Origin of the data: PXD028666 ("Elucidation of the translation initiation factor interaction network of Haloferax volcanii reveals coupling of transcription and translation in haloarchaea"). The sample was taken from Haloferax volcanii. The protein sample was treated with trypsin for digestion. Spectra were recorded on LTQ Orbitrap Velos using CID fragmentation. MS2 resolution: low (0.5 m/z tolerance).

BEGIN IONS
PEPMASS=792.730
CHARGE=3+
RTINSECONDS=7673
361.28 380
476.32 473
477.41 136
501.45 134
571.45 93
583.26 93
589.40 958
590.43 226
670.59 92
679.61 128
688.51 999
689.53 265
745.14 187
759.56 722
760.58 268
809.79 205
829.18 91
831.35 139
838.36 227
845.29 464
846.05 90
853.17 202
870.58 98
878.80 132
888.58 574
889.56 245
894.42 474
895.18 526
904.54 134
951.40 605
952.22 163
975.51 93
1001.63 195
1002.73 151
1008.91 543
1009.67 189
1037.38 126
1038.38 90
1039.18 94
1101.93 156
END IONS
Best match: AIKGMPVADAEEYLEAVIDGER
Reliability: 99%
Mods: none
Elemental formula: C103H166N26O36S
Theoretical neutral mass: 2375.1679 Da
Backbone bonds with an ion: 9 of 21
Protein match: Large ribosomal subunit protein uL22 (rpl22, A0A558GB36)
Species: Haloferax volcanii
Observed mass: 2375.168 Da
Order not shown by the fragments: A1-Y13
Labelled peaks:
361.28	y3
476.32	y4
589.40	y5
759.56	y7
888.58	y8
1001.63	y9
745.14	b14^2
809.79	b15^2
845.29	b16^2
894.42	b17^2
951.40	b18^2
1008.91	b19^2
1037.38	b20^2
1101.93	b21^2
571.45	y5-18
870.58	y8-18
501.45	b5 or y9^2
688.51	y6 or b13^2
477.41	y4 13C
590.43	y5 13C
760.58	y7 13C
889.56	y8 13C
1002.73	y9 13C